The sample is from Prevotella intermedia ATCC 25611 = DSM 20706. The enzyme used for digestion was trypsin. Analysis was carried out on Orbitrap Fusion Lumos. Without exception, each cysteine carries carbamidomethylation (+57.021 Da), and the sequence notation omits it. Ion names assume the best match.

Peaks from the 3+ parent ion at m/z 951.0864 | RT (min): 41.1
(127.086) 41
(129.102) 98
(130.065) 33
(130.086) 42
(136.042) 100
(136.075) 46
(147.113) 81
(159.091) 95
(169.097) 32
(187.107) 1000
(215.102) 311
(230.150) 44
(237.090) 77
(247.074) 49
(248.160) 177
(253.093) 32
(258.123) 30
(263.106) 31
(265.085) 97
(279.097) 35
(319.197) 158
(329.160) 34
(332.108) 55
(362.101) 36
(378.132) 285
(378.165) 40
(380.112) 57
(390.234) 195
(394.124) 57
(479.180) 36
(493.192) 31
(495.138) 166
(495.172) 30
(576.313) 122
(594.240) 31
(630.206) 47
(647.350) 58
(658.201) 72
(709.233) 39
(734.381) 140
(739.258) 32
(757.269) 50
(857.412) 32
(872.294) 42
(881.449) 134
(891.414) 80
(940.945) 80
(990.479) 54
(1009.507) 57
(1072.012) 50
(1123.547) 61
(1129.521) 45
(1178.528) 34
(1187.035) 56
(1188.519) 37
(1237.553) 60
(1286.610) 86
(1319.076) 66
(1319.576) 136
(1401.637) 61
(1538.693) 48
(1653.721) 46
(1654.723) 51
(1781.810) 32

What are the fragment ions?
147.113	y1
248.160	y2
319.197	y3
390.234	y4
576.313	y5
647.350	y6
734.381	y7
881.449	y8
1009.507	y9
1123.547	y10
1286.610	y11
1401.637	y12
1538.693	y13
1653.721	y14
1781.810	y15
891.414	y15++
940.945	y16++
990.479	y17++
1072.012	y18++
1129.521	y19++
1187.035	y20++
1237.553	y21++
1319.076	y22++
215.102	b2
378.132	b3
479.180	b4
709.233	b6
872.294	b7
129.102	y1-H2O
130.086	y1-NH3
230.150	y2-H2O
1178.528	y20-NH3++
187.107	a2
237.090	M(diox)T-CO internal
247.074	M(diox)T-H2O internal
253.093	DH internal
258.123	AW internal
263.106	VM(diox) internal
265.085	M(diox)T internal
279.097	DY internal
329.160	AWA internal
332.108	TDD internal
362.101	M(diox)TD-H2O internal
378.165	DYV internal
380.112	M(diox)TD internal
394.124	DDY internal
493.192	DDYV internal
495.138	M(diox)TDD internal
495.172	TDDY internal
136.075	Imm-Y
159.091	Imm-W
1319.576	y22++ 13C
1654.723	y14 13C

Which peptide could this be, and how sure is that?
1) DVM(diox)TDDYVVKDHDYNQFSAWAATK (probable, 90%)

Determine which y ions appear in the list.
y1, y2, y3, y4, y5, y6, y7, y8, y9, y10, y11, y12, y13, y14, y15, y16, y17, y18, y19, y20, y21 and y22.